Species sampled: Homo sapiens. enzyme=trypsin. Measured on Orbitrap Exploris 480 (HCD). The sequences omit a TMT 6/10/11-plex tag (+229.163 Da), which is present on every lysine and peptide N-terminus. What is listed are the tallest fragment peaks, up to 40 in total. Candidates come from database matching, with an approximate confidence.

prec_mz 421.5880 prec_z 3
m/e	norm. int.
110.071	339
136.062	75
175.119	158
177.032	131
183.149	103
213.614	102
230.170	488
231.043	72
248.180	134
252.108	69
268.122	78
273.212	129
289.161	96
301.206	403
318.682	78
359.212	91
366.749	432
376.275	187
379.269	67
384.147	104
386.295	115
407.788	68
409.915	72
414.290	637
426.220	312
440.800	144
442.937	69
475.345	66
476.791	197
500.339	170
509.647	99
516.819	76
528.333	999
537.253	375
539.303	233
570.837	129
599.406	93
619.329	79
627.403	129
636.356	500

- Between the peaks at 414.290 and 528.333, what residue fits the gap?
  Observed 114.043, residue mass 114.043, matched to asparagine (N).

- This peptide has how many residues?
  Length: 9 residues.

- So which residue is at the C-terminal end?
  R, that is, arginine.

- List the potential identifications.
  1) ALNVPLHNR | very strong

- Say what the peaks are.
  immonium H = 110.071; y1 = 175.119; y3++ = 213.614; whole tag = 230.170; int(HN) = 252.108; a1 = 273.212; y2 = 289.161; b1 = 301.206; y5++ = 318.682; a2 = 386.295; b2 = 414.290; y3 = 426.220; a3 = 500.339; b3 = 528.333; y4 = 539.303; a4 = 599.406; y5-NH3 = 619.329; b4 = 627.403; y5 = 636.356